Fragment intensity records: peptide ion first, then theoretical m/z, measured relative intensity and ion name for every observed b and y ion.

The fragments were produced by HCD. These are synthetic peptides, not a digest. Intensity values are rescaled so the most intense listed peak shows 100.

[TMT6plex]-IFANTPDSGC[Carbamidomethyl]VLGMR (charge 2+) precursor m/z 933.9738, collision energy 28
175.119=16 "y1"
343.254=86 "b1"
363.181=5 "y3"
476.265=6 "y4"
490.323=39 "b2"
561.360=35 "b3"
675.403=26 "b4"
776.450=49 "b5"
792.385=5 "y7"
879.418=100 "y8"
988.530=61 "b7"
1091.497=64 "y10"
1192.545=16 "y11"
1292.614=6 "b10"
1306.588=19 "y12"
1377.625=28 "y13"
1391.683=7 "b11"
1504.767=9 "b12"
1524.693=43 "y14"
1692.829=6 "b14"

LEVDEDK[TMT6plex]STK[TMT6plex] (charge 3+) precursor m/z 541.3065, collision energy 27
243.134=41 "b2"
342.202=5 "b3"
376.276=7 "y1"
457.229=3 "b4"
461.310=10 "y4++"
477.323=6 "y2"
518.824=18 "y5++"
529.782=3 "b7++"
564.355=15 "y3"
573.298=1 "b8++"
583.345=18 "y6++"
640.859=55 "y7++"
690.393=100 "y8++"
754.914=13 "y9++"

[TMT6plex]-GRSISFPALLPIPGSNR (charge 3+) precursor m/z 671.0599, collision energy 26
175.119=4 "y1"
265.638=7 "y5++"
365.724=3 "b5++"
370.706=5 "y7++"
427.248=3 "y8++"
433.215=2 "y4"
439.258=6 "b6++"
487.785=8 "b7++"
523.303=38 "b8++"
530.268=47 "y5"
579.845=65 "b9++"
636.387=55 "b10++"
643.352=5 "y6"
684.914=4 "b11++"
730.441=1 "b5"
740.405=100 "y7"
853.489=13 "y8"
877.509=5 "b6"
966.573=5 "y9"
1037.610=3 "y10"
1045.599=9 "b8"
1134.663=4 "y11"
1158.683=12 "b9"
1271.767=11 "b10"
1481.904=1 "b12"

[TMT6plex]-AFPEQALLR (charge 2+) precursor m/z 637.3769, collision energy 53
175.119=68 "y1"
288.203=8 "y2"
301.207=85 "b1"
401.287=4 "y3"
448.276=100 "b2"
472.324=4 "y4"
545.328=2 "b3"
600.383=6 "y5"
674.371=26 "b4"
729.425=2 "y6"
802.430=9 "b5"
826.478=4 "y7"
873.467=2 "b6"

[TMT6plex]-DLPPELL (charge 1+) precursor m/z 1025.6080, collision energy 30
345.197=31 "b1"
458.281=72 "b2"
471.281=6 "y4"
555.334=25 "b3"
568.334=100 "y5"
652.387=1 "b4"
681.418=6 "y6"
781.429=23 "b5"
894.513=22 "b6"

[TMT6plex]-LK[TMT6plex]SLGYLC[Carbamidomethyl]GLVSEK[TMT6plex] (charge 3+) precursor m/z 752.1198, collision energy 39
343.254=15 "b1"
350.760=6 "b2++"
376.276=61 "y1"
394.276=9 "b3++"
450.818=18 "b4++"
479.328=47 "b5++"
505.318=25 "y2"
560.860=86 "b6++"
592.350=100 "y3"
617.402=45 "b7++"
691.419=56 "y4"
697.418=36 "b8++"
700.512=5 "b2"
725.928=69 "b9++"
782.470=22 "b10++"
787.544=4 "b3"
804.503=11 "y5"
832.005=10 "b11++"
861.524=30 "y6"
900.628=4 "b4"
957.650=7 "b5"
1021.555=18 "y7"
1120.713=12 "b6"
1134.639=5 "y8"
1233.797=5 "b7"

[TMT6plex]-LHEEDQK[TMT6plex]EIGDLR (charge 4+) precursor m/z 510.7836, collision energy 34
175.119=36 "y1"
240.660=44 "b2++"
288.203=100 "y2"
305.182=46 "b3++"
343.254=26 "b1"
369.703=28 "b4++"
427.216=45 "b5++"
446.919=34 "b7+++"
460.251=35 "y4"
480.313=57 "b2"
489.933=56 "b8+++"
491.246=13 "b6++"
530.322=32 "y7++"
573.336=26 "y5"
584.977=20 "b11+++"
594.351=30 "y8++"
609.356=15 "b3"
651.864=55 "y9++"
669.875=5 "b7++"
702.378=22 "y6"
716.386=39 "y10++"
734.396=5 "b8++"
780.907=7 "y11++"
853.425=7 "b5"

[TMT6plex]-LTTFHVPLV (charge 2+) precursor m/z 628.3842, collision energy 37
231.170=22 "y2"
328.223=49 "y3"
343.254=7 "b1"
415.242=54 "b5++"
427.292=3 "y4"
444.302=7 "b2"
464.776=8 "b6++"
513.303=2 "b7++"
545.350=25 "b3"
692.418=100 "b4"
829.477=58 "b5"
928.545=10 "b6"